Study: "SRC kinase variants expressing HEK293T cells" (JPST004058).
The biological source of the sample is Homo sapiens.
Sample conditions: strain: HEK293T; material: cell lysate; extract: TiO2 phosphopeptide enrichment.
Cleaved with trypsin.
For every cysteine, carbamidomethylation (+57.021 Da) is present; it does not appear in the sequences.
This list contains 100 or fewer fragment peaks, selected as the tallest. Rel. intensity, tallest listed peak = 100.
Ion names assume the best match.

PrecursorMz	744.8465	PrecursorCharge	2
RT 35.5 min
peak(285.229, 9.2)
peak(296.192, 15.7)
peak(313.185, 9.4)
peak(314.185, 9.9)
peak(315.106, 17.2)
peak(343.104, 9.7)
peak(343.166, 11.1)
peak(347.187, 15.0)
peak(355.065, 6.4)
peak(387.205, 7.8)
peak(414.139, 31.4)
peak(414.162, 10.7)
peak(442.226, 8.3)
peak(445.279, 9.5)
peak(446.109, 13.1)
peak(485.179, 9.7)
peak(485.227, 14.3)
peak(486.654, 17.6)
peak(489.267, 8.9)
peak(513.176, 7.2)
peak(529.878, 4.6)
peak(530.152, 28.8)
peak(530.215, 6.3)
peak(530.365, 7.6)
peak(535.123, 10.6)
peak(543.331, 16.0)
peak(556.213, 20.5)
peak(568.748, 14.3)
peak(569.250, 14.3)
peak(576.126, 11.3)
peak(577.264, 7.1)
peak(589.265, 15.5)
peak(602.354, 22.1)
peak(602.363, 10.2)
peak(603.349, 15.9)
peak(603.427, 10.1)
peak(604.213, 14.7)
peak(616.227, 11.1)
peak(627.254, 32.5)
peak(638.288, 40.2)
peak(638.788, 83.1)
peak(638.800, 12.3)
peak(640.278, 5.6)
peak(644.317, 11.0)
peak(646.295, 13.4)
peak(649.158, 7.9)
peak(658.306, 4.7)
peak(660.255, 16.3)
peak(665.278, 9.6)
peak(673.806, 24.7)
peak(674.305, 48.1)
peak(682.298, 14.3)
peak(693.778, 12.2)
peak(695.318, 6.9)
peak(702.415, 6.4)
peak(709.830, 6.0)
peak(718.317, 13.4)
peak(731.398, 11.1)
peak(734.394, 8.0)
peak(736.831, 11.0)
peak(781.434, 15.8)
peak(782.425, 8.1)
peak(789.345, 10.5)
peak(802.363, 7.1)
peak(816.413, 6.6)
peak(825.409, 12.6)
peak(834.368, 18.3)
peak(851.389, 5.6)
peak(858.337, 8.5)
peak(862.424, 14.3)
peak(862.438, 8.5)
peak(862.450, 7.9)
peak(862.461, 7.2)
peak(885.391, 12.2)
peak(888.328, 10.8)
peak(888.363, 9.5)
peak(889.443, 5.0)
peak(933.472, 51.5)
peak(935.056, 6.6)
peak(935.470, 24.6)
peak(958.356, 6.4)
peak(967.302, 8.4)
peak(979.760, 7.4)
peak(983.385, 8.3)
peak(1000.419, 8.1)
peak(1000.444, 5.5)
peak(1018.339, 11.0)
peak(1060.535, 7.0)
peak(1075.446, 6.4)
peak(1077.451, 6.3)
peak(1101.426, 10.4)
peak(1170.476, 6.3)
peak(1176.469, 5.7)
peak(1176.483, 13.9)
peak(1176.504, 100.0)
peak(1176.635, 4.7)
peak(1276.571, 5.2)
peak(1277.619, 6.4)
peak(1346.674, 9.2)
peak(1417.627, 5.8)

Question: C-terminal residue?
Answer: It is lysine (K).

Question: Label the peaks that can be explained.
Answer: {"y4+": 489.267, "y5+ +I": 602.354, "y6+ +E": 731.398, "y7+ +M": 862.438, "y8+ +A": 933.472, "y9+ +Y[+79.9663]": 1176.504, "y10++ +V": 638.288, "y11++ +A": 673.806, "y12+ +A": 1417.627, "b4+": 313.185, "b5+ +Y[+79.9663]": 556.213, "b6+ +A": 627.254, "b9+ +MEI": 1000.419, "int AAVY[+79.9663]": 485.179}

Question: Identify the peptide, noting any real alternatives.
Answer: AAAVY[+79.9663]AMEINVEK - 0.99

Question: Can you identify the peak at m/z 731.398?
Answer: m/z 731.398 corresponds to y6+, i.e. the last 6 residues (EINVEK), charge 1+.

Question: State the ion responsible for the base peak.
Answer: Ion: y9+. m/z: 1176.504. Corresponds to the last 9 residues (YAMEINVEK), charge 1+.

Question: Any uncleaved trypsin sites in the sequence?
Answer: Missed cleavages: none.

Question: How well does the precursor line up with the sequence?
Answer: Error in ppm: +3.6 (calculated m/z 744.8438).